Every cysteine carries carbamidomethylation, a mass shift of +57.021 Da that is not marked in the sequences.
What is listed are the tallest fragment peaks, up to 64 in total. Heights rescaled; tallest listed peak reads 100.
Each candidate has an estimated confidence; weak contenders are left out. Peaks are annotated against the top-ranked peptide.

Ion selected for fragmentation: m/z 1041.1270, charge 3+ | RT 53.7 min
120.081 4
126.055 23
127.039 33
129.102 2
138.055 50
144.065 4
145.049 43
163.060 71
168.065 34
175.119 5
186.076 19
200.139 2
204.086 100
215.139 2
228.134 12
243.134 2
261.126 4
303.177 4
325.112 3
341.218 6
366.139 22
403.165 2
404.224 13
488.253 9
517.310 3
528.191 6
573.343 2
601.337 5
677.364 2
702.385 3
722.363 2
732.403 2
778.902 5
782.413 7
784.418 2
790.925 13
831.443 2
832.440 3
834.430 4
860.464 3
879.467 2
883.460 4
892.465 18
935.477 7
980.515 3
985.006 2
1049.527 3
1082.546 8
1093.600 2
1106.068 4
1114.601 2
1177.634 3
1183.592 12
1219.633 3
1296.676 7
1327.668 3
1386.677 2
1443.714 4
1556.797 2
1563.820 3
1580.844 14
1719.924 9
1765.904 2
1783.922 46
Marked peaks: 175.119 (y1+ +R) | 303.177 (y2+ +Q) | 404.224 (y3+ +T) | 517.310 (y4+ +I) | 732.403 (y6+ +TN) | 879.467 (y7+ +F) | 980.515 (y8+ +T) | 1093.600 (y9+ +L) | 677.364 (y11++ +LM[Oxidation]) | 228.134 (b2+ +LN) | 341.218 (b3+ +L) | 488.253 (b4+ +M[Oxidation]) | 601.337 (b5+ +L) | 702.385 (b6+ +T) | 1177.634 (b10+) | 831.443 (b7-H2O+) | 200.139 (a2+) | 573.343 (a5+) | 138.055 (HexNAc fragment) | 144.065 (HexNAc fragment) | 168.065 (HexNAc-2H2O) | 186.076 (HexNAc-H2O) | 204.086 (HexNAc) | 366.139 (HexHexNAc) | 528.191 (Hex2HexNAc) | 790.925 (Y0++) | 892.465 (Y1++) | 1580.844 (Y0+) | 1783.922 (Y1+) | 215.139 (internal LT) | 261.126 (internal LM[Oxidation]) | 120.081 (imm F)
First choice: LNLM[Oxidation]LTFTN[Glycan:HexNAc2Hex7]ITQR
ID confidence: 0.90
Mods: oxidation on M4 and an N-glycan of composition HexNAc2Hex7 on N9; Elemental formula: C127H213N21O66S; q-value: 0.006; Stretches of unproven order: L1-N2, T8-N9

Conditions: Proteolytic enzyme: trypsin. Instrument and fragmentation method: Orbitrap Exploris 480, HCD.